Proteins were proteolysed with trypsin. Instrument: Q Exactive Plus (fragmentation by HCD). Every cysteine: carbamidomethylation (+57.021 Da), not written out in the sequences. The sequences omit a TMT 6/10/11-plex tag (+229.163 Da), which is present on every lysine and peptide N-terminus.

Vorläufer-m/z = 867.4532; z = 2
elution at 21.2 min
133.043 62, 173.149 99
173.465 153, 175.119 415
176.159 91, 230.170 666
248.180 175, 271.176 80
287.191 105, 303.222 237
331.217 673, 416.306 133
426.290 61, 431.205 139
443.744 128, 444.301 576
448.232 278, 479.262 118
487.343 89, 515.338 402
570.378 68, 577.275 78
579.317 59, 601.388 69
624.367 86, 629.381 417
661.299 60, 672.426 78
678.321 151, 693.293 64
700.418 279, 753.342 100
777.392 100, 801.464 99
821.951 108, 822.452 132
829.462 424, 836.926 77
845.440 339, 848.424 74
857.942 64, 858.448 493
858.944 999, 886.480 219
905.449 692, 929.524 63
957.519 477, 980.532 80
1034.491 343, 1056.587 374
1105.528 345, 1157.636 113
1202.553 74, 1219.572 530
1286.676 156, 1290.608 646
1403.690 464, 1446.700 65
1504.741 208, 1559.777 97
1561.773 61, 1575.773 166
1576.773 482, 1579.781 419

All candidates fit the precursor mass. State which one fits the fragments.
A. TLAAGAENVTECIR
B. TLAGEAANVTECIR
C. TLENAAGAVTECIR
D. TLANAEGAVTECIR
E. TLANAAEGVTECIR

(D)
In terms of matched b and y ions, the counts are 17 for A, 17 for B, 19 for C, 25 for D and 21 for E.

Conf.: very high
What each peak is: imm C(cam) 133.043 | y1 175.119 | tag ion 230.170 | y2-NH3 271.176 | a1 303.222 | b1 331.217 | a2 416.306 | b2-H2O 426.290 | y3-NH3 431.205 | b2 444.301 | y3 448.232 | a3 487.343 | b3 515.338 | y4 577.275 | a4 601.388 | b4 629.381 | y5-NH3 661.299 | a5 672.426 | y5 678.321 | b5 700.418 | y6 777.392 | a6 801.464 | b6 829.462 | y7 848.424 | parent-H2O²⁺ 858.448 | parent-NH3²⁺ 858.944 | b7 886.480 | y8 905.449 | a8 929.524 | b8 957.519 | y9 1034.491 | b9 1056.587 | y10 1105.528 | b10 1157.636 | y11-NH3 1202.553 | y11 1219.572 | b11 1286.676 | y12 1290.608 | y13 1403.690 | b12 1446.700 | b13 1559.777